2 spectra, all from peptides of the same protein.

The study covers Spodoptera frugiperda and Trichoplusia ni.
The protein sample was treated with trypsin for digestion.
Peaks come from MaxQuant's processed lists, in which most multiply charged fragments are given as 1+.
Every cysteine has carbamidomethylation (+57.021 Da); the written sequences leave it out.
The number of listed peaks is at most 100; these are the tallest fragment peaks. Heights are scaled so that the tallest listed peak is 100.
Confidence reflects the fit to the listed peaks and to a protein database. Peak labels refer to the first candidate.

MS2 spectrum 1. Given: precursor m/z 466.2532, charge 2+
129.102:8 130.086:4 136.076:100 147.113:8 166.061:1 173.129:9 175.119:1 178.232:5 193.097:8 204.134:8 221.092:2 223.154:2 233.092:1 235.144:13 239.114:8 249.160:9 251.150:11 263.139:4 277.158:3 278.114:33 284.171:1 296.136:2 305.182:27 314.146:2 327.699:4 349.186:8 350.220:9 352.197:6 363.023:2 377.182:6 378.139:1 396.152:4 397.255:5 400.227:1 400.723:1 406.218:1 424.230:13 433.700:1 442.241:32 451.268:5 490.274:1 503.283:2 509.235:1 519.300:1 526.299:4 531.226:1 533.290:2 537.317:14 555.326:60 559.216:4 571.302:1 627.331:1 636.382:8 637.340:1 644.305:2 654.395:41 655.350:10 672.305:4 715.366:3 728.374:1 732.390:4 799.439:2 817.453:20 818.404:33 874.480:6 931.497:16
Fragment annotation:
147.113	y1
204.134	y2
305.182	y3
442.241	y4
555.326	y5
654.395	y6
327.699	y6(2+)
817.453	y7
874.480	y8
278.114	b3
377.182	b4
627.331	b6
728.374	b7
129.102	y1-H2O
130.086	y1-NH3
424.230	y4-H2O
537.317	y5-H2O
636.382	y6-H2O
400.227	y7-H2O(2+)
400.723	y7-NH3(2+)
349.186	a4
931.497	parent
193.097	int. GY-CO
221.092	int. GY
223.154	int. LH-CO
235.144	int. YV-CO
239.114	int. HT
251.150	int. LH
263.139	int. YV
296.136	int. HTG
350.220	int. VLH
352.197	int. LHT
451.268	int. VLHT
136.076	imm Y
Peptide matches:
#1 GGYVLHTGK: confident

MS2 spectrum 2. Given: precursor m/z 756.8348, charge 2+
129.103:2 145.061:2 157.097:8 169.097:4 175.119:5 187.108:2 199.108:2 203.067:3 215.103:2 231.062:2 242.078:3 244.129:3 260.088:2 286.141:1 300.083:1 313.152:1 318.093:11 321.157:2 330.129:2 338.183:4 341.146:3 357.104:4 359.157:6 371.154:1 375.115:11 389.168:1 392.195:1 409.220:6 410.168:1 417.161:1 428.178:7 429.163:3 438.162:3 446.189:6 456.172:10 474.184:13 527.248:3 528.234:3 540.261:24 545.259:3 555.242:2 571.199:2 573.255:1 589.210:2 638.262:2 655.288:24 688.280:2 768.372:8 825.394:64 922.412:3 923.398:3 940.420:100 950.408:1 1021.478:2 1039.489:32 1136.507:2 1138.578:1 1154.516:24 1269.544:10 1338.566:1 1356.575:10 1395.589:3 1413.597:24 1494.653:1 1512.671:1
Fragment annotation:
175.119	y1
338.183	y2
409.220	y3
540.261	y4
655.288	y5
768.372	y6
825.394	y7
940.420	y8
1039.489	y9
1154.516	y10
1269.544	y11
1356.575	y12
1413.597	y13
157.097	b2
244.129	b3
359.157	b4
474.184	b5
573.255	b6
688.280	b7
1338.566	b13
321.157	y2-NH3
392.195	y3-NH3
638.262	y5-NH3
922.412	y8-H2O
923.398	y8-NH3
1021.478	y9-H2O
1136.507	y10-H2O
1395.589	y13-H2O
341.146	b4-H2O
456.172	b5-H2O
555.242	b6-H2O
129.103	a2
446.189	a5
545.259	a6
1512.671	parent
145.061	int. GS
187.108	int. DV-CO
203.067	int. SD
215.103	int. DV
231.062	int. DD
242.078	int. GSD-H2O
260.088	int. GSD
286.141	int. DGI
300.083	int. SDD-H2O
318.093	int. SDD
330.129	int. DDV
375.115	int. GSDD
417.161	int. SDDV
Peptide matches:
#1 VGSDDVDGIDMAYR: confident

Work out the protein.
Alanine--tRNA ligase (LOC113501557, A0A7E5WDQ2, Trichoplusia ni).

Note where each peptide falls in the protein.
VGSDDVDGIDMAYR (283-296), GGYVLHTGK (569-577).

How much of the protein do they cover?
2% (23 of 966 residues).